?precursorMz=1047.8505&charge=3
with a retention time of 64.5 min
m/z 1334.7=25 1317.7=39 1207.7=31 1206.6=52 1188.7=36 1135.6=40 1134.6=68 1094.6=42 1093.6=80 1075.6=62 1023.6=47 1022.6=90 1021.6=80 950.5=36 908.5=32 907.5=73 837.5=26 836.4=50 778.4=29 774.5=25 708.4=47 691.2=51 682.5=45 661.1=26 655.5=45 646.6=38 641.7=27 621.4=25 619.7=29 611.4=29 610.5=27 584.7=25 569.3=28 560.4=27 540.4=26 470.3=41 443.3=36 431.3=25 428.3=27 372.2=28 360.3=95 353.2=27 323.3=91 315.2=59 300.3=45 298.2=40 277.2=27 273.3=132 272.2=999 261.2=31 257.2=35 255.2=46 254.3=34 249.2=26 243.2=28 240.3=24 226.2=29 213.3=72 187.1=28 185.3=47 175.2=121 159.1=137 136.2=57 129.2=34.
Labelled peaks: 159.1: W immonium, 175.2: y1, 185.3: a2, 213.3: b2, 254.3: y2-H2O, 255.2: y2-NH3, 272.2: y2, 360.3: b3, 621.4: y5, 655.5: b12^2, 682.5: b6, 708.4: y6, 836.4: y7, 837.5: y7+i, 907.5: y8, 908.5: y8+i, 1022.6: y9, 1075.6: y10-H2O, 1093.6: y10, 1094.6: y10+i, 1188.7: y11-H2O, 1206.6: y11, 1207.7: y11+i, 1317.7: y12-NH3, 1334.7: y12
First choice: IVM(ox)PPKPDENTAALWQQLADAQSSFDPR (near certain, 99%)
Error: +1.9 ppm | Intensity explained: 61% | Bonds covered: 14 of 27 | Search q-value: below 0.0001 | Source protein: Curved DNA-binding protein (cbpA, Q7AFV7) | Position in protein: 273-300 | Organism: Escherichia coli | Measured neutral mass: 3140.530 Da | Stretches of unproven order: I1-V2, P4-K6, P7-A12, A13-Q16, S24-D26

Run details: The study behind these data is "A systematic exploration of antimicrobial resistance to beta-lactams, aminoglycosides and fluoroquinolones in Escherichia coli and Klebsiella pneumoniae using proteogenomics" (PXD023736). The specimen is from Escherichia coli. Overnight Mueller-Hinton II broth cultures pelleted; lysis in deoxycholate buffer with heat and sonication, reduction, alkylation, acetone precipitation, trypsin digestion; nano-LC C18 90-min gradient, Orbitrap Fusion Lumos DDA, HCD with ion trap MS/MS. The sample: material: cell pellet; medium: Mueller-Hinton II broth; time: overnight culture. Digest: trypsin. Which instrument and fragmentation? Orbitrap Fusion Lumos and HCD. Low-resolution MS/MS; allow 0.5 m/z on fragment masses.